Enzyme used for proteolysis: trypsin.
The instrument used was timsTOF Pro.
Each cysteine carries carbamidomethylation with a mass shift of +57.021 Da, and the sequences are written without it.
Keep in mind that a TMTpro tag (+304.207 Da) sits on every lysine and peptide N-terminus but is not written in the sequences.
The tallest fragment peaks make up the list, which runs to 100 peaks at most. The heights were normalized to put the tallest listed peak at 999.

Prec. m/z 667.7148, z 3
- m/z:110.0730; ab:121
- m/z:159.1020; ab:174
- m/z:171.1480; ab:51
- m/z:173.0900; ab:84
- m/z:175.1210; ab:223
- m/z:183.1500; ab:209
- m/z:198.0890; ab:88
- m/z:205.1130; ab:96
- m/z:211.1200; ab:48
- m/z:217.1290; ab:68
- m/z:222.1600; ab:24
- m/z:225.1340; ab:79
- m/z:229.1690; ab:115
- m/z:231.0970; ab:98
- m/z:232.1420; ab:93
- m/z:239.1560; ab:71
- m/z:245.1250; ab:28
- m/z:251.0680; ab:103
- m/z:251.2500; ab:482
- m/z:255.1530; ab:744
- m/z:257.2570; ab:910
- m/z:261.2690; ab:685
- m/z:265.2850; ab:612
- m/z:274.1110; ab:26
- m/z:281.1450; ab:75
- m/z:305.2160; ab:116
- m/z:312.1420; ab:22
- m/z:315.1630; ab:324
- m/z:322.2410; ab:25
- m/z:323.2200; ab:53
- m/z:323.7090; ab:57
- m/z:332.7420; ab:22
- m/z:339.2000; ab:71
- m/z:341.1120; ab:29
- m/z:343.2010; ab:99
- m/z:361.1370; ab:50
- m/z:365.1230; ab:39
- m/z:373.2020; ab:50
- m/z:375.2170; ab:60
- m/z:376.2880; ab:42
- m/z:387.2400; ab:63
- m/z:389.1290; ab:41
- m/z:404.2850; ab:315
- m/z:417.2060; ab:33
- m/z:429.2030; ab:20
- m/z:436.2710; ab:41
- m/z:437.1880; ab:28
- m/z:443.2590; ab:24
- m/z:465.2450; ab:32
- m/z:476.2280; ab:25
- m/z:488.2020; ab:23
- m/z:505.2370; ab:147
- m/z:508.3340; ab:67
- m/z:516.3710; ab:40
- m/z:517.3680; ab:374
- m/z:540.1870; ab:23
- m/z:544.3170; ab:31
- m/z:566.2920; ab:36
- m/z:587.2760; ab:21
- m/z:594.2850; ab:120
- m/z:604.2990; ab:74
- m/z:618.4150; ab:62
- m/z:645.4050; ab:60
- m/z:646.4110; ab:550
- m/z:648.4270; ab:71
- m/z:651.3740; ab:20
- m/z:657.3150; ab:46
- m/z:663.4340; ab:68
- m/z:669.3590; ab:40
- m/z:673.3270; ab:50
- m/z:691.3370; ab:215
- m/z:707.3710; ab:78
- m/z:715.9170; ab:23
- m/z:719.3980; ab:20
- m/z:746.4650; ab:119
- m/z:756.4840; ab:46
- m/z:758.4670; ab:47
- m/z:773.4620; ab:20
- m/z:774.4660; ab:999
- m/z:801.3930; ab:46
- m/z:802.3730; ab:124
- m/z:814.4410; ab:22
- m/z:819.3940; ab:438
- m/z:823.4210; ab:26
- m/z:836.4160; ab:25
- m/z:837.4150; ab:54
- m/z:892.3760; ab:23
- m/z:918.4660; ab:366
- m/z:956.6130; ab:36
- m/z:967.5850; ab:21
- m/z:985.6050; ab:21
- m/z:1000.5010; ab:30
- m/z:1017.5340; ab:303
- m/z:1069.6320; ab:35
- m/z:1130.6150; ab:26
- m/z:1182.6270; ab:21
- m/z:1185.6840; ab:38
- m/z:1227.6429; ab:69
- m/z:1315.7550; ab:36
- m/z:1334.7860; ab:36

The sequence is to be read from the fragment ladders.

The neutral mass of the precursor (m/z 667.7148, 3+) is 2000.123 Da.

y fragments, read from the C-terminus, starting with one water and one proton (19.018):
y1 175.1210: +156.1032 = R
y2 232.1420: +57.0210 = G
y 505.2370: +273.0950 = possibly C(+57.02) + L/I, or S + W (order not shown)
y 604.2990: +99.0620 = V
y 691.3370: +87.0380 = S
y 819.3940: +128.0570 = Q
y 918.4660: +99.0720 = V
y 1017.5340: +99.0680 = V
y 1130.6150: +113.0810 = L/I
The last y ion falls 870.51 short of MH+, which corresponds to a gap (residues unknown)

From a start of one proton (1.007), the b ions read from the N-terminal end:
b1 404.2850: +403.2777 = V with the terminal +304.21
b2 517.3680: +113.0830 = L/I
b3 646.4110: +129.0430 = E
b4 774.4660: +128.0550 = Q

Given the precursor mass, the b ion at 774.4660 and the y ion at 1130.6150 break bonds that are 97.06 apart: P

So far the sequence reads VLEQPLVVQSV<gap 273.0950>GR, with masses in place of the unread parts. Each L may be isoleucine.

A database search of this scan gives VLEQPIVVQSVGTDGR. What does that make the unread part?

GTD weighs 273.096, for the gap of 273.0950.
Whole peptide: calculated 2000.123 Da, measured 2000.123.

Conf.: 99%
Fragment annotation: b4 (774.47) | b3 (646.41) | y8 (819.39) | b2 (517.37) | y9 (918.47) | b1 (404.29) | y10 (1017.53) | y1 (175.12) | y7 (691.34) | y5 (505.24) | y8-17 (802.37) | intact tag (305.22) | y2 (232.14) | y6 (604.30) | a3 (618.42) | y7-18 (673.33) | y8-18 (801.39) | a1 (376.29) | y13-18^2 (669.36) | y10-17 (1000.50) | y11 (1130.62) | y5-17 (488.20) | y6-17 (587.28) | b6-17 (967.59)